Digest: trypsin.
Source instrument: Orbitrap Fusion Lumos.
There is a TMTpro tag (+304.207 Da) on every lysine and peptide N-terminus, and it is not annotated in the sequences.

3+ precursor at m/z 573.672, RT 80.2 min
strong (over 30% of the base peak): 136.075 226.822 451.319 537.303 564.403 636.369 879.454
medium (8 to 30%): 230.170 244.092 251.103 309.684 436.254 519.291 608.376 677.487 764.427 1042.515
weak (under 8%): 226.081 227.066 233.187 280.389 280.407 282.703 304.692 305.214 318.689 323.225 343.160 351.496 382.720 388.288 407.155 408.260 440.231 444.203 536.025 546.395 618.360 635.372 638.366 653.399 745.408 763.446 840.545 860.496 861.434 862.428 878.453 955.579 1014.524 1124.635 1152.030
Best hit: MTVQDYLLK
Probability: 99%
Elemental formula: C66[13C]14H133N13[15N]4O21S; Intensity explained: 78%; Cleavages seen: 8 of 8
Assignments: {"451.319": "y1+", "564.403": "y2+", "282.703": "y2++", "677.487": "y3+", "840.545": "y4+", "955.579": "y5+", "436.254": "b1+", "537.303": "b2+", "636.369": "b3+", "764.427": "b4+", "879.454": "b5+", "1042.515": "b6+", "546.395": "y2-H2O+", "519.291": "b2-H2O+", "618.360": "b3-H2O+", "862.428": "b5-NH3+", "408.260": "a1+", "608.376": "a3+", "1014.524": "a6+", "244.092": "int QD", "343.160": "int VQD", "407.155": "int QDY", "136.075": "immonium Y", "305.214": "intact tag"}